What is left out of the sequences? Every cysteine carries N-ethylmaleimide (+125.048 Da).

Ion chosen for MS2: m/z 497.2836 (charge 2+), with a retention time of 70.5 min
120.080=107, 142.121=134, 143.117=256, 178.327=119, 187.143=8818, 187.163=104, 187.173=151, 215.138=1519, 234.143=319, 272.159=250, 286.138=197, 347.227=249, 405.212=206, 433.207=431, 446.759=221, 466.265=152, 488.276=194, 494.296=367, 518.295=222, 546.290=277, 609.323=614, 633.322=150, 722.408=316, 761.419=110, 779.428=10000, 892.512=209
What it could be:
  TIGIDFLSK	confident, 99%
Elemental formula: C46H76N10O14 | Monoisotopic mass: 992.5542 Da | Share of listed intensity explained: 93% | Bond coverage: 7 of 8 | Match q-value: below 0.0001 | Observed mass: 992.553 Da | Termini: one end was not made by the enzyme | Residues the ladder does not order: S8-K9
Peak annotations: 120.080 [immonium F], 187.143 [a2], 215.138 [b2], 234.143 [y2], 272.159 [b3], 286.138 [int(GID)], 347.227 [y3], 433.207 [int(GIDF)], 446.759 [y8 2+], 488.276 [p-H2O 2+], 494.296 [y4], 609.323 [y5], 722.408 [y6], 761.419 [y7-H2O], 779.428 [y7], 892.512 [y8]

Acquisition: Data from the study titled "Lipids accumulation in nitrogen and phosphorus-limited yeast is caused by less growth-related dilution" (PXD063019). Species in the dataset: Yarrowia lipolytica and Rhodotorula toruloides. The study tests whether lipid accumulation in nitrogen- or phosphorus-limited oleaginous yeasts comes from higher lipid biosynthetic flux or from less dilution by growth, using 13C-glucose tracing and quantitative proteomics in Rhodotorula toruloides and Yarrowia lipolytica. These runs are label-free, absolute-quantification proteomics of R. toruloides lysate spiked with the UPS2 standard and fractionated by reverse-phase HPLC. Experimental condition: strain: IFO0880; material: cells; method: label-free data-dependent acquisition, Orbitrap Fusion Lumos. Protease: trypsin. The fragments were produced by HCD.